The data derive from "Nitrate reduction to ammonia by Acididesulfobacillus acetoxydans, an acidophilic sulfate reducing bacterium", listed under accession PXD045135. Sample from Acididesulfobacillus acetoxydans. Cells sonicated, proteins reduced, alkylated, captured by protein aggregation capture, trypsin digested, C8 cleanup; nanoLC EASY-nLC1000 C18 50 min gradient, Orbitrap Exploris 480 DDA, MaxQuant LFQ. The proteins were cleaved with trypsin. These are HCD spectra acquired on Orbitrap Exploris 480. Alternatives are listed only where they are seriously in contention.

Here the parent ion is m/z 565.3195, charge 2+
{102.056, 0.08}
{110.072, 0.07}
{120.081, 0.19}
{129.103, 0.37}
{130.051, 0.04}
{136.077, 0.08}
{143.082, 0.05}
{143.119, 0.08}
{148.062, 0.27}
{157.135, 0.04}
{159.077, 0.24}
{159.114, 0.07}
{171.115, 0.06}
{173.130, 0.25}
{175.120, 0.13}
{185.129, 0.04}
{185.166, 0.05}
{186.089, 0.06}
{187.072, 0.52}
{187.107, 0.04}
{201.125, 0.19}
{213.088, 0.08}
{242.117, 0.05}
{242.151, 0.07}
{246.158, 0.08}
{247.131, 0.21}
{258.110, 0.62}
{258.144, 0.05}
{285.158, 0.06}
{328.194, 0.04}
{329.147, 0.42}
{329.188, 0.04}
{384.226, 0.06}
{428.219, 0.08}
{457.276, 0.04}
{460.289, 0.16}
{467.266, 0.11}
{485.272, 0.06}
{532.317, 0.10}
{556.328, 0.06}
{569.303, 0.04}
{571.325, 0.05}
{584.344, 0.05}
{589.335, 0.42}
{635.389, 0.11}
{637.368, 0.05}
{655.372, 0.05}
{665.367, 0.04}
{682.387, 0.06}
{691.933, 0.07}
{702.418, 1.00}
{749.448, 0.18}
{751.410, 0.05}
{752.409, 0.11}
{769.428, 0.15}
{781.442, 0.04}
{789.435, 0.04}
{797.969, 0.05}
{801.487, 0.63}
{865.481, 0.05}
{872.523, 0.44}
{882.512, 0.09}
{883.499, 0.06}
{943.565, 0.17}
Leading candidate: DAAAVLETIAR (0.99)
Modifications: none
Precursor error: +9.3 ppm
Matched intensity: 58%
Bond coverage: 8 of 10
From protein: glycerol-3-phosphate dehydrogenase (DEACI_1301, A0A8S0W2E3)
Position in protein: 424-434
Species: Acididesulfobacillus acetoxydans
Residues the ladder does not order: D1-A2, T8-I9
Interpreted peaks:
702.418: y6
801.487: y7
258.110: b3
187.072: b2
872.523: y8
589.335: y5
329.147: b4
159.077: a2
943.565: y9
460.289: y4
175.120: y1
428.219: b5
143.119: internal AV-CO
102.056: imm E
246.158: y2
242.151: internal AAV
171.115: internal AV
571.325: y5-H2O
143.082: internal AA
185.129: internal IA
157.135: internal IA-CO